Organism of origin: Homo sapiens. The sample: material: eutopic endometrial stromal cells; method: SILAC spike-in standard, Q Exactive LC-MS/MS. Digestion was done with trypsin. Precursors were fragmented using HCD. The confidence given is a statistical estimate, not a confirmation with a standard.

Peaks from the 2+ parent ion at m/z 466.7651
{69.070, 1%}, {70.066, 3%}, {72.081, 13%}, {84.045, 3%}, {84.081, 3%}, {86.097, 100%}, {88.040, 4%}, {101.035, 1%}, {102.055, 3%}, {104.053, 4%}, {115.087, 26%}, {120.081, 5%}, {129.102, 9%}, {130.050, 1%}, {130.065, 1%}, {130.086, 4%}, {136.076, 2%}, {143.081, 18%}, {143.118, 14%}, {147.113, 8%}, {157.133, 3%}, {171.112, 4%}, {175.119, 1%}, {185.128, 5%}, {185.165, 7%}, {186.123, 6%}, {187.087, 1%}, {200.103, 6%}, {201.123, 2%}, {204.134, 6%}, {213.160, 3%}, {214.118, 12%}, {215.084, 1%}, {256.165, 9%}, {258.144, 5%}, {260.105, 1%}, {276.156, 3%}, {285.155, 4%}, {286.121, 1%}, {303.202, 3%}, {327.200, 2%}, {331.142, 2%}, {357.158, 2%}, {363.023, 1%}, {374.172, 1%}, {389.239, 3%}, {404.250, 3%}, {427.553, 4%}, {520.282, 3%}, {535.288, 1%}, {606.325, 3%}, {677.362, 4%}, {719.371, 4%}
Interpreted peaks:
- 147.113: y1
- 204.134: y2
- 303.202: y3
- 404.250: y4
- 535.288: y5
- 606.325: y6
- 677.362: y7
- 143.081: b1
- 256.165: b2
- 327.200: b3
- 129.102: y1-H2O
- 130.086: y1-NH3
- 186.123: y2-H2O
- 115.087: a1
- 157.133: internal IA-CO
- 185.128: internal IA
- 201.123: internal TV
- 258.144: internal TVG
- 72.081: Imm-V
- 84.081: Imm-K-NH3
- 86.097: Imm-L/I
- 104.053: Imm-M
Proposed sequence: (+43.01)-VIAAMTVGK
Estimated confidence: 99%
Mods: carbamylation on the N-terminus
Calculated monoisotopic mass: 931.5161 Da
Precursor mass error: -0.5 ppm
Cleavages seen: 8 of 8
Neutral mass: 931.516 Da